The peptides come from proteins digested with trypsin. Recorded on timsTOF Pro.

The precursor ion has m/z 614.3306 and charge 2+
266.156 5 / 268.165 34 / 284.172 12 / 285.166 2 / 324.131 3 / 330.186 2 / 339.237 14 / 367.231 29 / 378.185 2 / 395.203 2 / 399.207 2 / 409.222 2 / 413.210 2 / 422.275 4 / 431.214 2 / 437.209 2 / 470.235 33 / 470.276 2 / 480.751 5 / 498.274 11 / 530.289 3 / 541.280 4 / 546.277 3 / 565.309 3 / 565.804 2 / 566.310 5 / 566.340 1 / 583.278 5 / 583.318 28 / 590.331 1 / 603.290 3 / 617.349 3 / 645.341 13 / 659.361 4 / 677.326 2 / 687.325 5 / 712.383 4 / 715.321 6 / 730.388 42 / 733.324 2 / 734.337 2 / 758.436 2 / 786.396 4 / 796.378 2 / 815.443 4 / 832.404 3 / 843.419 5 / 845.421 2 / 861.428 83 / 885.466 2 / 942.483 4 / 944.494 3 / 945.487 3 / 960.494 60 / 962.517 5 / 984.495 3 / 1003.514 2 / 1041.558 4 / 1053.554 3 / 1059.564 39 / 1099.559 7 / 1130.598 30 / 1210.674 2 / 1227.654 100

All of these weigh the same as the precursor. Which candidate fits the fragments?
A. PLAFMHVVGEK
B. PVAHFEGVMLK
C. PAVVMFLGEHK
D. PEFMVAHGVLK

C
b and y ions matched in the spectrum: 4 for A, 6 for B, 21 for C and 3 for D.

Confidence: 0.99
Peak annotations: 268.165 b3, 284.172 y2, 324.131 internal GEH, 330.186 internal VVM, 339.237 a4, 367.231 b4, 378.185 internal VMF, 395.203 y3-H2O, 413.210 y3, 431.214 y7++, 470.235 y4, 470.276 a5, 480.751 y8++, 498.274 b5, 530.289 y9++, 541.280 b10++, 565.309 y5-H2O, 565.804 y10++, 583.318 y5, 617.349 a6, 645.341 b6, 712.383 y6-H2O, 730.388 y6, 758.436 b7, 815.443 b8, 843.419 y7-H2O, 861.428 y7, 942.483 y8-H2O, 944.494 b9, 960.494 y8, 1041.558 y9-H2O, 1059.564 y9, 1130.598 y10, 1227.654 p